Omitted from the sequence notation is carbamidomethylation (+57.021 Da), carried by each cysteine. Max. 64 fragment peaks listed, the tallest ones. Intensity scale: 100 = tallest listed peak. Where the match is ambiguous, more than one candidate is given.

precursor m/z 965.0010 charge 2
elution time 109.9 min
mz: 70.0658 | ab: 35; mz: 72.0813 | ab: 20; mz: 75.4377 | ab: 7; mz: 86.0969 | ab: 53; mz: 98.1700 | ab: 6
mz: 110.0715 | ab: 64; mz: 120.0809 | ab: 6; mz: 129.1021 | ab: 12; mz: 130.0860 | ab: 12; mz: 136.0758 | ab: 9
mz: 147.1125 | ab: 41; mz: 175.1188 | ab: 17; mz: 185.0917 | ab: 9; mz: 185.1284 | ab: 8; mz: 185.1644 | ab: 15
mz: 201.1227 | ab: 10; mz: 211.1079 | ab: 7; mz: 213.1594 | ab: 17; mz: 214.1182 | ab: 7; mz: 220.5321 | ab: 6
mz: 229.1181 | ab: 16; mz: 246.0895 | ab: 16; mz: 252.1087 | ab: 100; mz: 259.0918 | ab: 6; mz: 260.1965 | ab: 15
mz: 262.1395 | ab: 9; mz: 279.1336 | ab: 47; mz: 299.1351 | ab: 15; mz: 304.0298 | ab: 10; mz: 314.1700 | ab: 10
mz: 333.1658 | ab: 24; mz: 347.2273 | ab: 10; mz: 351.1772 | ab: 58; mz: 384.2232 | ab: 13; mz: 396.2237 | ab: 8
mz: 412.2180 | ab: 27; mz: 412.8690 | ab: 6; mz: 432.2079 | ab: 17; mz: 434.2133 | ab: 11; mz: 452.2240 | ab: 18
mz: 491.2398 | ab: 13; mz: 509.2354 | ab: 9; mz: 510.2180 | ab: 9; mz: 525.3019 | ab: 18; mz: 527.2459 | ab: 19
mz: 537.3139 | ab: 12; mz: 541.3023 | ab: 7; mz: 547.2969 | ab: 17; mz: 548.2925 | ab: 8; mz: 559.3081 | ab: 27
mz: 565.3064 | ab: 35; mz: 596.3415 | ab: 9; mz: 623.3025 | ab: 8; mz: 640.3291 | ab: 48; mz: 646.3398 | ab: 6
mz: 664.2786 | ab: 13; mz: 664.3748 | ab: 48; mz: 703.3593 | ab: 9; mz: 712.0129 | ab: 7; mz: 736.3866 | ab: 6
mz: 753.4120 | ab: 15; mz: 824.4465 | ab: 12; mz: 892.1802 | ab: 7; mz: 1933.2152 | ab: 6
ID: IDPSNILALSSDGSPDSLK
Confidence: highly likely
Chemical formula: C82H137N21O32
Precursor error: +7.0 ppm
Explained intensity: 39%
Bond coverage: 11 of 18
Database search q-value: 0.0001
Protein: Short-chain dehydrogenase (CNAG_04657, J9W0I8)
Residues: 50-68
Residues whose order the peaks leave open: I1-D2, P3-N5, L9-D12, P15-D16
Interpreted peaks: 86.0969 imm L/I, 640.3291 b6+, 147.1125 y1+, 70.0658 imm P, 412.2180 internal PSNI, 559.3081 y5+, 527.2459 b5+, 525.3019 internal PSNIL, 229.1181 b2+, 753.4120 b7+, 260.1965 y2+, 299.1351 internal PSN, 129.1021 y1-H2O+, 130.0860 y1-NH3+, 824.4465 b8+, 201.1227 a2+, 347.2273 y3+, 510.2180 b5-NH3+, 509.2354 b5-H2O+, 596.3415 internal PSNILA, 703.3593 y7+, 623.3025 b6-NH3+, 541.3023 y5-H2O+, 211.1079 b2-H2O+, 646.3398 y6+, 736.3866 b7-NH3+

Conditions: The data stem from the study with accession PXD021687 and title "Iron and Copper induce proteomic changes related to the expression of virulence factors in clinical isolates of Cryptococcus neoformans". Organism: Cryptococcus neoformans VNI. Experimental condition: strain: clinical isolate 2807 (VNI); material: cytoplasmic protein extract of yeast cells; medium: minimal medium. Peptides were generated by digestion with trypsin. Source instrument: Q Exactive HF.